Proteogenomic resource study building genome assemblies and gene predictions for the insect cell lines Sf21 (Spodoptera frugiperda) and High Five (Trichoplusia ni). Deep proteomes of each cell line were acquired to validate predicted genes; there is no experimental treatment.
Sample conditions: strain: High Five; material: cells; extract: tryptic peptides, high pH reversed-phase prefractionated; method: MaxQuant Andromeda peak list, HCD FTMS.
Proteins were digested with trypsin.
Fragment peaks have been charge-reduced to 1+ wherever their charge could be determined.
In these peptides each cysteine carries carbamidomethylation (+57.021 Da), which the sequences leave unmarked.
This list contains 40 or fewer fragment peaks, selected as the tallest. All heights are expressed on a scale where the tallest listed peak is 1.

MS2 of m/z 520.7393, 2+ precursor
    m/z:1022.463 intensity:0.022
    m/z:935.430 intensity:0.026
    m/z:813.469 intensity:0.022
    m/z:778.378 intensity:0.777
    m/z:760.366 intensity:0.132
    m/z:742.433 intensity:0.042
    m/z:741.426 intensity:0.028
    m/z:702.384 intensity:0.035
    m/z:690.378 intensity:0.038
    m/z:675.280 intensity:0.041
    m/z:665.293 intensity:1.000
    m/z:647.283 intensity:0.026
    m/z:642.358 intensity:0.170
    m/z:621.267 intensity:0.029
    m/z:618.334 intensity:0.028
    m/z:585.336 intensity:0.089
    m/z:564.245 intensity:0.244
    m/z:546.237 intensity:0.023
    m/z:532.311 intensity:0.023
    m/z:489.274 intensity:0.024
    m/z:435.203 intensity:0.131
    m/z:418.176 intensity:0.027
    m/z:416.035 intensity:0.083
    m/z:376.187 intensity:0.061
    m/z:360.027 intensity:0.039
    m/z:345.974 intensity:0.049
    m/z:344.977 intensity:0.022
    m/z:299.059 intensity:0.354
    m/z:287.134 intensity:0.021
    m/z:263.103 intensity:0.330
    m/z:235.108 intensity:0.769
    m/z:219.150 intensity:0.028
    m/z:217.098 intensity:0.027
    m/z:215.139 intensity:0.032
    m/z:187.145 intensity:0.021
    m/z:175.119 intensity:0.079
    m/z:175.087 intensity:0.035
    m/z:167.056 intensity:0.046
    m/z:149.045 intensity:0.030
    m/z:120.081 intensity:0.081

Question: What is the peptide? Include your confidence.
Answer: DFLTEMER
Reliability: 0.99
Not ruled out: none

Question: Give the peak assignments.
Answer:
- y5, 665.293
- y6, 778.378
- a2, 235.108
- b2, 263.103
- y4, 564.245
- y6-H2O, 760.366
- y3, 435.203
- imm F, 120.081
- y1, 175.119
- b3, 376.187
- internal-LT, 215.139
- y3-NH3, 418.176
- y5-H2O, 647.283
- y4-H2O, 546.237
- y2-NH3, 287.134
- internal-LT-CO, 187.145

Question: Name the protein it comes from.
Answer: NADH dehydrogenase [ubiquinone] 1 alpha subcomplex subunit 10, mitochondrial (LOC113494306, A0A7E5VJL3, Trichoplusia ni), residues 257 to 264.

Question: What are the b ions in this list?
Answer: b2 and b3.

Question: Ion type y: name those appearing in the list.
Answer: y1, y3, y4, y5 and y6.

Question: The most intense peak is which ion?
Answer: m/z 665.293 is y5: the last 5 residues (TEMER), charge 1+.